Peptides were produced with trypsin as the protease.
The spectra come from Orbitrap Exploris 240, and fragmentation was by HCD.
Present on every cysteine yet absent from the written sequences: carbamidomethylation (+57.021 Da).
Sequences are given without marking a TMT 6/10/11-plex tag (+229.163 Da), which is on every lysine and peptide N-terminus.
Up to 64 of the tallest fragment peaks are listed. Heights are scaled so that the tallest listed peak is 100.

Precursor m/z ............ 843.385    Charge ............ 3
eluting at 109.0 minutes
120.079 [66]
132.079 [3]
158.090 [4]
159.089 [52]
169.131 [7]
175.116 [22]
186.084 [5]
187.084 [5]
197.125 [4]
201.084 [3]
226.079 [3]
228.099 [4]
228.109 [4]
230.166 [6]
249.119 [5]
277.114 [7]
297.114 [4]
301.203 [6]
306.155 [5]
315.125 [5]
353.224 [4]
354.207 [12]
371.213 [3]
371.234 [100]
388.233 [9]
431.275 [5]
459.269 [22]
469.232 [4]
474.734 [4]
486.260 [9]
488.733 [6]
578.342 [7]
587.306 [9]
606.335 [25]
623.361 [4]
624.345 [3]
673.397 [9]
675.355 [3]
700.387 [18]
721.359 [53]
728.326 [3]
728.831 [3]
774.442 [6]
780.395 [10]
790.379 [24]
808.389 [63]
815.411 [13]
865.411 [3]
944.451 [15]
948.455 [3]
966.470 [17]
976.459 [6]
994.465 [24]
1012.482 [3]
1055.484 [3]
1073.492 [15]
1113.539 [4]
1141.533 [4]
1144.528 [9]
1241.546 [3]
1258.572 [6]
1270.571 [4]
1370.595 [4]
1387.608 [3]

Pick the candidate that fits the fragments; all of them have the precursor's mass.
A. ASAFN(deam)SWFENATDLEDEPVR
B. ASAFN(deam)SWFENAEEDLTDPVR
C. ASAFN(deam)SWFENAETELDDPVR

B, peptide ASAFN(deam)SWFENAEEDLTDPVR. Tally of matched b and y ions: 15 for A, 20 for B and 17 for C.

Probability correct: 99%
Peak identities: 175.116 y1 +R, 371.234 y3 +PV, 486.260 y4 +D, 587.306 y5 +T, 700.387 y6 +L, 815.411 y7 +D, 944.451 y8 +E, 1073.492 y9 +E, 1144.528 y10 +A, 1258.572 y11 +N, 1387.608 y12 +E, 301.203 b1 +A, 388.233 b2 +S, 459.269 b3 +A, 606.335 b4 +F, 721.359 b5 +N(deam), 808.389 b6 +S, 994.465 b7 +W, 1141.533 b8 +F, 1270.571 b9 +E, 158.090 y1-NH3, 353.224 y3-H2O, 354.207 y3-NH3, 469.232 y4-NH3, 1055.484 y9-H2O, 1241.546 y11-NH3, 1370.595 y12-NH3, 790.379 b6-H2O, 976.459 b7-H2O, 431.275 a3, 578.342 a4, 780.395 a6, 966.470 a7, 1113.539 a8, 169.131 PV-CO internal, 186.084 NA internal, 197.125 PV internal, 201.084 AE internal, 249.119 FE-CO internal, 277.114 FE internal, 297.114 ENA-H2O internal, 315.125 ENA internal, 120.079 imm(F), 159.089 imm(W), 230.166 cleaved tag